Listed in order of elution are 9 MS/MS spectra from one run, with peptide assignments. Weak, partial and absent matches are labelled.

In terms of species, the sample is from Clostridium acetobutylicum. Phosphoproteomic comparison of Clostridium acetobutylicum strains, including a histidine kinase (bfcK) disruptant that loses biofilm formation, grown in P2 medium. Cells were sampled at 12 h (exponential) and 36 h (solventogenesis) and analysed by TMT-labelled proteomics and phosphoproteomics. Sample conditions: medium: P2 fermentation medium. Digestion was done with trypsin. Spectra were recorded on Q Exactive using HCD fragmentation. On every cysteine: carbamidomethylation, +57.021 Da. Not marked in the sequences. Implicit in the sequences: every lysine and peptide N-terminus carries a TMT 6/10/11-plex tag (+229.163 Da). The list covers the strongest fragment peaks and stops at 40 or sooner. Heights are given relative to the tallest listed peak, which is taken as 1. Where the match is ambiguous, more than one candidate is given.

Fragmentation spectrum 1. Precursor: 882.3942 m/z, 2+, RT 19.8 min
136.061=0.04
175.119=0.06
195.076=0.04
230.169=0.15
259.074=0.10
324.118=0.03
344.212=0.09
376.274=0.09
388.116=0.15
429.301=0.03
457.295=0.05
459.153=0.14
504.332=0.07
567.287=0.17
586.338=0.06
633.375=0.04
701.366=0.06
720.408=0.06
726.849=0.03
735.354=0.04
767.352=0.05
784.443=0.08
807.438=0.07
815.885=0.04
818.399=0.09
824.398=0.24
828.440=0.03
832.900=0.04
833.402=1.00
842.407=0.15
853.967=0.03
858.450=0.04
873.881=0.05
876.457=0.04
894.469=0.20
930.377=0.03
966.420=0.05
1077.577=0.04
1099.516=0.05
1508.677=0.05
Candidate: NIENGAS(ph)SDYAASR - 0.50 or NIENGASS(ph)DYAASR - 0.45
Localization is not certain.
Precursor neutral mass: 1762.774 Da
Annotation under the best match: 175.119 (y1), 230.169 (tag ion), 344.212 (b1), 429.301 (a2), 457.295 (b2), 567.287 (y5), 586.338 (b3), 828.440 (b6), 833.402 (p-98(2+)), 873.881 (p-17(2+)), 966.420 (y10-98), 1099.516 (b9-98)

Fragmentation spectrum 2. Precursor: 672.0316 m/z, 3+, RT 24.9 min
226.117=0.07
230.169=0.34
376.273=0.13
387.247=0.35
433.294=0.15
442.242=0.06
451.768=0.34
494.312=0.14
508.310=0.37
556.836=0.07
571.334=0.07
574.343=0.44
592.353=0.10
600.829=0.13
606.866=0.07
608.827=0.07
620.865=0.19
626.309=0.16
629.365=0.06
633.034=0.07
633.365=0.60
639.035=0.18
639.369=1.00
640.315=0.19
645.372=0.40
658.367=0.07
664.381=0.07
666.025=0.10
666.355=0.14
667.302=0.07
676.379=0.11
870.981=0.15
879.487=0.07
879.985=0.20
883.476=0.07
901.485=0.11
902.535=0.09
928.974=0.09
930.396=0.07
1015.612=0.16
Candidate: AKDELPQSSS(ph)GK - 0.65 or AKDELPQSS(ph)SGK - 0.30
Localization is not certain.
Precursor neutral mass: 2013.073 Da
Annotation under the best match: 226.117 (int PQ), 230.169 (tag ion), 376.273 (y1), 387.247 (b3(2+)), 433.294 (y2), 451.768 (b4(2+)), 508.310 (b5(2+)), 556.836 (b6(2+)), 620.865 (b7(2+)), 639.369 (p-98(3+)), 664.381 (b8(2+)), 666.025 (p-18(3+)), 666.355 (p-17(3+)), 676.379 (y5-98), 901.485 (y7-98), 902.535 (b4), 1015.612 (b5)

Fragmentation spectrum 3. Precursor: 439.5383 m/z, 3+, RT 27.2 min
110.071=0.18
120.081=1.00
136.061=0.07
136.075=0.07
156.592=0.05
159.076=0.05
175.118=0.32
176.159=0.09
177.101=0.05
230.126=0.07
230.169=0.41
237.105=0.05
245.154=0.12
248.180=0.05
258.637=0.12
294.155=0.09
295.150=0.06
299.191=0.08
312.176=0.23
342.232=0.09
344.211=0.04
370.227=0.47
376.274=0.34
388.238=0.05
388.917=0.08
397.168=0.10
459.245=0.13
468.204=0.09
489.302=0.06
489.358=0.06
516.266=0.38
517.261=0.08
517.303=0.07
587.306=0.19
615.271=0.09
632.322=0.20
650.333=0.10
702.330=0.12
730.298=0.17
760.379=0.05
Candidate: S(ph)AFDAGFHR - 0.99
Modifications: phosphorylation on S1 | Formula: C53[13C]4H83N15[15N]O18P | Explained intensity: 74% | Cleavages seen: 8 of 8 | Precursor neutral mass: 1315.593 Da
Annotation: 110.071 (H immonium), 120.081 (F immonium), 156.592 (y2(2+)), 175.118 (y1), 230.126 (y3(2+)), 230.169 (tag ion), 258.637 (y4(2+)), 294.155 (y5(2+)), 295.150 (y2-17), 312.176 (y2), 370.227 (b2-98), 397.168 (b1), 459.245 (y3), 468.204 (b2), 516.266 (y4), 587.306 (y5), 615.271 (b3), 632.322 (b4-98), 702.330 (y6), 730.298 (b4), 760.379 (b6-98)

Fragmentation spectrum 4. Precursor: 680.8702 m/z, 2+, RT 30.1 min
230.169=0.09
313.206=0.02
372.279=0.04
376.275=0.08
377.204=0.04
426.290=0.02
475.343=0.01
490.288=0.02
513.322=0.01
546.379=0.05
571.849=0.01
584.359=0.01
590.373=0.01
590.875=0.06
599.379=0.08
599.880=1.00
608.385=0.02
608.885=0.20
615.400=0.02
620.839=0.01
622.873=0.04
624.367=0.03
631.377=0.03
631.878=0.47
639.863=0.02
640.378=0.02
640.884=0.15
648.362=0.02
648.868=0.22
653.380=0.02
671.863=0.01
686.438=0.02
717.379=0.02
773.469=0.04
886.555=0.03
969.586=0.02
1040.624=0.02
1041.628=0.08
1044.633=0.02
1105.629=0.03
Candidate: M(ox)ISAS(ph)AVK - 0.95
Modifications: oxidation on M1 and phosphorylation on S5 | Formula: C50[13C]8H104N11[15N]2O19PS | Explained intensity: 38% | Cleavages seen: 6 of 7 | Precursor neutral mass: 1359.726 Da
Annotation: 230.169 (tag ion), 376.275 (y1), 377.204 (b1), 426.290 (b2-64), 475.343 (y2), 490.288 (b2), 513.322 (b3-64), 546.379 (y3), 584.359 (b4-64), 615.400 (y4-98), 631.878 (p-98(2+)), 648.362 (b4), 648.868 (p-64(2+)), 671.863 (p-18(2+)), 686.438 (y5-98), 717.379 (b5-98), 773.469 (y6-98), 886.555 (y7-98)

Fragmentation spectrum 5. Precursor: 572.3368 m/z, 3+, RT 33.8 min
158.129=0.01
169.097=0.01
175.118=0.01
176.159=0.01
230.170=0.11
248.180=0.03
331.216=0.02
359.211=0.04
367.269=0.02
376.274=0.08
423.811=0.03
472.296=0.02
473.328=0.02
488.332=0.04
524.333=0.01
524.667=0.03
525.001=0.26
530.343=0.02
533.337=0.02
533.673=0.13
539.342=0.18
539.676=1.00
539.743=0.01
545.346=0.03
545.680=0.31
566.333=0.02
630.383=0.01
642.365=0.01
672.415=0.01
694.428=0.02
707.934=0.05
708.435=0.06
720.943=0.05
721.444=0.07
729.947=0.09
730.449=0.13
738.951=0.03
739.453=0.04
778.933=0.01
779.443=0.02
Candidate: ELTS(ph)EIKK - 0.60 or ELT(ph)SEIKK - 0.40
Localization is not certain.
Precursor neutral mass: 1713.989 Da
Annotation under the best match: 230.170 (tag ion), 331.216 (a1), 359.211 (b1), 367.269 (y2(2+)), 376.274 (y1), 423.811 (y3(2+)), 472.296 (b2), 488.332 (y4(2+)), 539.676 (p-98(3+)), 545.346 (a3), 566.333 (p-18(3+)), 642.365 (b4-98)

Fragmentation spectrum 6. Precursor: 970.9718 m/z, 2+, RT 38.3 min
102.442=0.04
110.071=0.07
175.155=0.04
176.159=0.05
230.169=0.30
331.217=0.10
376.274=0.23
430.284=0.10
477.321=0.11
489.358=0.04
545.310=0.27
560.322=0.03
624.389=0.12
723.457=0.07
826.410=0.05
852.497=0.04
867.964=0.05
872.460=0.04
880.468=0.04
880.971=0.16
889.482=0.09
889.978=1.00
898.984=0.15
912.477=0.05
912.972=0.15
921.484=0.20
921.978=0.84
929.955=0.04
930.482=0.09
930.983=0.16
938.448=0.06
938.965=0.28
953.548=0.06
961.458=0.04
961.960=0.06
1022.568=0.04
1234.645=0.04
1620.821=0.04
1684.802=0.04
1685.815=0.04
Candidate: TVDM(ox)ES(ph)TEVFTK - 0.95
Modifications: oxidation on M4 and phosphorylation on S6 | Formula: C75[13C]8H136N15[15N]2O31PS | Explained intensity: 48% | Cleavages seen: 9 of 11 | Precursor neutral mass: 1939.929 Da
Annotation: 230.169 (tag ion), 331.217 (b1), 376.274 (y1), 430.284 (b2), 477.321 (y2), 545.310 (b3), 624.389 (y3), 723.457 (y4), 852.497 (y5), 921.978 (p-98(2+)), 938.965 (p-64(2+)), 953.548 (y6), 961.960 (p-18(2+)), 1022.568 (y7-98)

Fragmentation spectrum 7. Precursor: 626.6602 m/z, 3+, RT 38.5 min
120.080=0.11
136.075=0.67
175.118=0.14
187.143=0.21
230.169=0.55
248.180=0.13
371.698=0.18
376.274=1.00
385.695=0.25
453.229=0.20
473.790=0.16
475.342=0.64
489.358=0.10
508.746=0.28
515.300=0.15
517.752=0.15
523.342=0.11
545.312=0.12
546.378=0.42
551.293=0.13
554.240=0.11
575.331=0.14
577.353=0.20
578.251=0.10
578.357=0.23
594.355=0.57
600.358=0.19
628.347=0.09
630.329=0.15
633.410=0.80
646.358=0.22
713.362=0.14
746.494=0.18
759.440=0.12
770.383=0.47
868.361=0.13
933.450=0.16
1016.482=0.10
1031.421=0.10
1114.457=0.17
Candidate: VADDT(ph)GYTLSAVK - 0.99
Modifications: phosphorylation on T5 | Formula: C74[13C]8H135N16[15N]2O29P | Explained intensity: 57% | Cleavages seen: 9 of 12 | Precursor neutral mass: 1876.959 Da
Annotation: 136.075 (Y immonium), 230.169 (tag ion), 376.274 (y1), 475.342 (y2), 515.300 (b3), 546.378 (y3), 630.329 (b4), 633.410 (y4), 713.362 (b5-98), 746.494 (y5), 770.383 (b6-98), 868.361 (b6), 933.450 (b7-98), 1031.421 (b7), 1114.457 (b8-18)

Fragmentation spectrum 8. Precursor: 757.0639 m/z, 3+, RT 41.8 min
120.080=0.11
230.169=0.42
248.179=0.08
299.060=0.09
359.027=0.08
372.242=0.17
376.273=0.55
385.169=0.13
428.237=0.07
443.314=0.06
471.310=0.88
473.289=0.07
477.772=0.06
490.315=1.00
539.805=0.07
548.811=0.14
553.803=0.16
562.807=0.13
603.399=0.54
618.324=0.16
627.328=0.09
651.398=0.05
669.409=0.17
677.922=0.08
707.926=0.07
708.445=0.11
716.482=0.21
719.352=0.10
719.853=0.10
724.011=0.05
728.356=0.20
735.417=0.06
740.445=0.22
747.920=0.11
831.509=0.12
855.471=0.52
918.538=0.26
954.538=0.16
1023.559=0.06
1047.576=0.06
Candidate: AAVPTADVS(ph)TESDLINK - 0.60 or AAVPTADVST(ph)ESDLINK - 0.40
Localization is not certain.
Precursor neutral mass: 2268.170 Da
Annotation under the best match: 230.169 (tag ion), 372.242 (b2), 376.273 (y1), 385.169 (int PTAD), 443.314 (a3), 471.310 (b3), 473.289 (y2-17), 490.315 (y2), 603.399 (y3), 651.398 (b5-18), 669.409 (b5), 716.482 (y4), 740.445 (b6), 831.509 (y5), 855.471 (b7), 918.538 (y6), 954.538 (b8), 1023.559 (b9-98), 1047.576 (y7)

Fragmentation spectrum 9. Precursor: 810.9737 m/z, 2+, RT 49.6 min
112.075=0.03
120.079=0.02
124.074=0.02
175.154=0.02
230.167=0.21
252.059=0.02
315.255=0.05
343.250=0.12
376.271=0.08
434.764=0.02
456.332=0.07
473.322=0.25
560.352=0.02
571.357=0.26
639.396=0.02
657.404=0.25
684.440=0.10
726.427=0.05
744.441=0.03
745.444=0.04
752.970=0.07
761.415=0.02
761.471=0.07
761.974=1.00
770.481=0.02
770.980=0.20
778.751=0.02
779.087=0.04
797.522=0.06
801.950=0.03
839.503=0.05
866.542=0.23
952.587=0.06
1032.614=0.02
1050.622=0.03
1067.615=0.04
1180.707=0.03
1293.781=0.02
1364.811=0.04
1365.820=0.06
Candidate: LIDIIS(ph)PSPK - 0.99
Modifications: phosphorylation on S6 | Formula: C66[13C]8H128N13[15N]2O22P | Explained intensity: 80% | Cleavages seen: 9 of 9 | Precursor neutral mass: 1619.933 Da
Annotation: 230.167 (tag ion), 315.255 (a1), 343.250 (b1), 376.271 (y1), 456.332 (b2), 473.322 (y2), 560.352 (y3), 571.357 (b3), 639.396 (y4-18), 657.404 (y4), 684.440 (b4), 726.427 (y5-98), 761.974 (p-98(2+)), 797.522 (b5), 801.950 (p-18(2+)), 839.503 (y6-98), 866.542 (b6-98), 952.587 (y7-98), 1050.622 (b8-98), 1067.615 (y8-98), 1180.707 (y9-98)